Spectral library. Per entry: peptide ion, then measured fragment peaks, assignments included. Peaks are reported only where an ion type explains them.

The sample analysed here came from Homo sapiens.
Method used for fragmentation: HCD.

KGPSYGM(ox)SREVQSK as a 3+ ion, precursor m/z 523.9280
Mz 101.11 Int 14 [a1]
Mz 127.09 Int 12 [int. GP-CO]
Mz 129.10 Int 83 [y1-H2O]
Mz 130.09 Int 7 [y1-NH3]
Mz 147.11 Int 18 [y1]
Mz 155.08 Int 7 [int. GP]
Mz 169.10 Int 8 [b2-NH3]
Mz 186.12 Int 13 [b2]
Mz 216.13 Int 12 [y2-H2O]
Mz 234.14 Int 28 [y2]
Mz 242.12 Int 7 [int. GPS]
Mz 362.21 Int 7 [y3]
Mz 462.22 Int 26 [y12³⁺]
Mz 502.59 Int 53 [parent-CH4SO³⁺]
Mz 517.93 Int 9 [parent-H2O³⁺]
Mz 518.25 Int 24 [parent-NH3³⁺]
Mz 518.59 Int 29 [parent-NH3³⁺ M+1]
Mz 555.26 Int 6 [b10²⁺]
Mz 600.79 Int 10 [y10²⁺]
Mz 604.79 Int 12 [b11²⁺]
Mz 644.30 Int 19 [y11²⁺]
Mz 660.83 Int 20 [y12-CH4SO²⁺]
Mz 668.82 Int 24 [b12²⁺]
Mz 689.34 Int 54 [y13-CH4SO²⁺]
Mz 692.82 Int 30 [y12²⁺]
Mz 693.33 Int 31 [y12²⁺ M+1]
Mz 712.33 Int 21 [b13²⁺]
Mz 721.34 Int 100 [y13²⁺]
Mz 833.45 Int 7 [y7]
Mz 1037.50 Int 9 [y9]
Estimated confidence: very strong, 99%

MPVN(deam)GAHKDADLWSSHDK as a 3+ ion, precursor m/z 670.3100
Mz 110.07 Int 13 [Imm-H]
Mz 129.10 Int 13 [y1-H2O]
Mz 169.13 Int 33 [int. PV-CO]
Mz 197.13 Int 13 [int. PV]
Mz 201.11 Int 19 [a2]
Mz 229.10 Int 14 [b2]
Mz 262.14 Int 14 [y2]
Mz 328.17 Int 29 [b3]
Mz 443.19 Int 10 [b4]
Mz 486.22 Int 11 [y4]
Mz 573.26 Int 33 [y5]
Mz 626.63 Int 57 [y17³⁺]
Mz 651.31 Int 11 [y11²⁺]
Mz 664.64 Int 11 [parent-NH3³⁺]
Mz 759.34 Int 21 [y6]
Mz 783.87 Int 26 [y14²⁺]
Mz 784.37 Int 29 [y14²⁺ M+1]
Mz 832.38 Int 12 [y15-H2O²⁺]
Mz 832.88 Int 18 [y15-H2O²⁺ M+1]
Mz 841.38 Int 100 [y15²⁺]
Mz 872.42 Int 26 [y7]
Mz 881.90 Int 11 [y16-H2O²⁺]
Mz 890.92 Int 53 [y16²⁺]
Mz 930.93 Int 11 [y17-NH3²⁺]
Mz 939.44 Int 54 [y17²⁺]
Mz 987.45 Int 11 [y8]
Mz 1058.49 Int 12 [y9]
Mz 1173.51 Int 31 [y10]
Estimated confidence: very strong, 99%

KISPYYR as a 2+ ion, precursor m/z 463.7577
Mz 136.08 Int 4 [Imm-Y]
Mz 175.12 Int 6 [y1]
Mz 201.12 Int 2 [int. IS]
Mz 214.19 Int 2 [a2]
Mz 224.18 Int 3 [b2-H2O]
Mz 225.16 Int 3 [b2-NH3]
Mz 242.19 Int 5 [b2]
Mz 299.65 Int 2 [y4²⁺]
Mz 301.22 Int 1 [a3]
Mz 312.19 Int 2 [b3-NH3]
Mz 321.16 Int 2 [y2-NH3]
Mz 329.22 Int 3 [b3]
Mz 343.17 Int 1 [y5²⁺]
Mz 454.75 Int 3 [parent-H2O²⁺]
Mz 455.25 Int 9 [parent-NH3²⁺]
Mz 501.25 Int 2 [y3]
Mz 581.27 Int 3 [y4-NH3]
Mz 598.30 Int 27 [y4]
Mz 667.32 Int 3 [y5-H2O]
Mz 668.31 Int 4 [y5-NH3]
Mz 685.33 Int 100 [y5]
Mz 780.40 Int 2 [y6-H2O]
Mz 798.41 Int 43 [y6]
Estimated confidence: very strong, 99%

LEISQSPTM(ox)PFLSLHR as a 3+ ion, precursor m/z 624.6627
Mz 175.12 Int 16 [y1]
Mz 201.12 Int 6 [int. IS]
Mz 215.14 Int 57 [a2]
Mz 216.10 Int 15 [int. SQ]
Mz 243.13 Int 71 [b2]
Mz 303.13 Int 7 [int. SQS]
Mz 312.18 Int 8 [y2]
Mz 328.13 Int 10 [int. PTM(ox)-H2O]
Mz 346.14 Int 8 [int. PTM(ox)]
Mz 425.26 Int 5 [y3]
Mz 433.18 Int 5 [int. SPTM(ox)]
Mz 435.25 Int 14 [y7²⁺]
Mz 476.78 Int 5 [y8-CH4SO²⁺]
Mz 508.77 Int 8 [y8²⁺]
Mz 512.30 Int 27 [y4]
Mz 575.82 Int 11 [y10-CH4SO²⁺]
Mz 607.82 Int 30 [y10²⁺]
Mz 619.34 Int 9 [y11-CH4SO²⁺]
Mz 651.34 Int 19 [y11²⁺]
Mz 706.36 Int 7 [y12-H2O²⁺]
Mz 706.86 Int 8 [y12-NH3²⁺]
Mz 726.89 Int 8 [y13-CH4SO²⁺]
Mz 750.36 Int 9 [y13-NH3²⁺]
Mz 758.89 Int 6 [y13²⁺]
Mz 759.39 Int 6 [y13²⁺ M+1]
Mz 772.45 Int 8 [y6]
Mz 869.50 Int 100 [y7]
Mz 952.54 Int 6 [y8-CH4SO]
Mz 1016.54 Int 5 [y8]
Mz 1053.58 Int 5 [y9-CH4SO]
Mz 1150.64 Int 16 [y10-CH4SO]
Mz 1214.64 Int 15 [y10]
Mz 1237.67 Int 6 [y11-CH4SO]
Mz 1301.66 Int 6 [y11]
Estimated confidence: very strong, 99%